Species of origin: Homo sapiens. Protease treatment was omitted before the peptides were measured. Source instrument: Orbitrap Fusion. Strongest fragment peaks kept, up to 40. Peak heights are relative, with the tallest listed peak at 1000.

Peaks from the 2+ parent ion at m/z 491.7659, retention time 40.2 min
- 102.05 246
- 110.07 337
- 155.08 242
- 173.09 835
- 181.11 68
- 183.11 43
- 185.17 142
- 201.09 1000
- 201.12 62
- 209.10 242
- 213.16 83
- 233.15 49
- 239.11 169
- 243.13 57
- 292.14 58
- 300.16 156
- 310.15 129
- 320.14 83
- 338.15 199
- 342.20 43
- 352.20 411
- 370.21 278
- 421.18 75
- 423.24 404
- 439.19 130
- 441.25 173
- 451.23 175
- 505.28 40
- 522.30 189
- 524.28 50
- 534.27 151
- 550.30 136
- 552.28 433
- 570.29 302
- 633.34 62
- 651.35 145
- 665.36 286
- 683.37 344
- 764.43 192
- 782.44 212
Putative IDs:
* AEVLEAHTI | 99%
Mods: none | Molecular formula: C43H71N11O15 | Precursor mass error: +4.2 ppm | Share of listed intensity explained: 86% | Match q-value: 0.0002 | Source protein: NFX1-type zinc finger-containing protein 1 (ZNFX1, Q9P2E3)
Fragment assignments: 233.15 y2, 370.21 y3, 441.25 y4, 570.29 y5, 683.37 y6, 782.44 y7, 201.09 b2, 300.16 b3, 352.20 y3-H2O, 423.24 y4-H2O, 552.28 y5-H2O, 665.36 y6-H2O, 764.43 y7-H2O, 173.09 a2, 181.11 int AH-CO, 185.17 int VL-CO, 209.10 int AH, 213.16 int VL, 239.11 int HT, 243.13 int LE, 292.14 int AHT-H2O, 310.15 int AHT, 320.14 int EAH-H2O, 338.15 int EAH, 342.20 int EVL, 439.19 int EAHT, 451.23 int LEAH, 102.05 immonium E, 110.07 immonium H